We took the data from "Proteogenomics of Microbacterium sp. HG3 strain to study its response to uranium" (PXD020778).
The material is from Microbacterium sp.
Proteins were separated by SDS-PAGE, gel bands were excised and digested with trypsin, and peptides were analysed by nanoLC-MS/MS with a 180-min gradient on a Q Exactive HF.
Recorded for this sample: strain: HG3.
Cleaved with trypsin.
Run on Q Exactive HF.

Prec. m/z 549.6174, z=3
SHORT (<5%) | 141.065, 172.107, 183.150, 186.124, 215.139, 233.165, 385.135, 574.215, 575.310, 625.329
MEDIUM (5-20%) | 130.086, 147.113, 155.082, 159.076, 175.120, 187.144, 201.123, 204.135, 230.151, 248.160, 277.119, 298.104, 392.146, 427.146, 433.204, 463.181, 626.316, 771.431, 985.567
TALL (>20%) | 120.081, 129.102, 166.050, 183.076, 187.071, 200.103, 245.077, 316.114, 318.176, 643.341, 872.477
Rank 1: AQADEFLTKPLDNGK - 0.99
Mods: none | Formula: C72H115N19O25 | Theoretical neutral mass: 1645.8312 Da | Share of listed intensity explained: 86% | Bond coverage: 9 of 14 | Residues the ladder does not order: A1-Q2, A3-F6, P10-L11
Explained peaks:
y1-H2O 129.10
y6 643.34
b2 200.10
b2-NH3 183.08
internal-AD 187.07
imm(F) 120.08
y8 872.48
internal-ADE 316.11
internal-DE 245.08
y3 318.18
internal-TK 230.15
y1 147.11
y7 771.43
y9 985.57
internal-LT-CO 187.14
y1-NH3 130.09
y2 204.14
y6-NH3 626.32
internal-DEF 392.15
internal-ADEF 463.18
y4 433.20
internal-AD-CO 159.08
internal-EF 277.12
internal-ADE-H2O 298.10
a2 172.11
y6-H2O 625.33
y2-H2O 186.12
internal-LT 215.14